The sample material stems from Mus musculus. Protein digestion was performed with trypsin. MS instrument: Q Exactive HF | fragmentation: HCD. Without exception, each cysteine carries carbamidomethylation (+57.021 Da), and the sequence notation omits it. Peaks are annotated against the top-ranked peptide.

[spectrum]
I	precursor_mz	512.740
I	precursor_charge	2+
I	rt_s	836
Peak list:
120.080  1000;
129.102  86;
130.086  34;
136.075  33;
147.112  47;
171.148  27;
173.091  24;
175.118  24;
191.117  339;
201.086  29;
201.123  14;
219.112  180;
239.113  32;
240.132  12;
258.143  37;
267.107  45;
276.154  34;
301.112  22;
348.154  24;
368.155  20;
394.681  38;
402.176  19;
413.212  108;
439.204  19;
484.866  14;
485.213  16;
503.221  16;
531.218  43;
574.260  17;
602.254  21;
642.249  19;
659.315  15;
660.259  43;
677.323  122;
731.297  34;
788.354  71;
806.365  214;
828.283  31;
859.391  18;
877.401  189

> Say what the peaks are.
147.11 [y1] | 276.15 [y2] | 413.21 [y3] | 677.32 [y5] | 806.37 [y6] | 877.40 [y7] | 439.20 [y7++] | 219.11 [b2] | 348.15 [b3] | 129.10 [y1-H2O] | 130.09 [y1-NH3] | 258.14 [y2-H2O] | 659.32 [y5-H2O] | 788.35 [y6-H2O] | 394.68 [y6-H2O++] | 859.39 [y7-H2O] | 191.12 [a2] | 173.09 [int AE-CO] | 201.09 [int AE] | 239.11 [int TH] | 267.11 [int HE] | 368.16 [int THE] | 402.18 [int YTH] | 531.22 [int EYTH] | 120.08 [immonium F] | 136.08 [immonium Y]

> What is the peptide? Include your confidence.
FAEYTHEK
Match probability: 99%
Other contenders: nothing close

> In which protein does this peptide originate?
Ryanodine receptor 1 (Ryr1, E9PZQ0), residues 2759 to 2766.

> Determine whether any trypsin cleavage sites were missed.
There are none.

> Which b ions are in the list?
b2 and b3.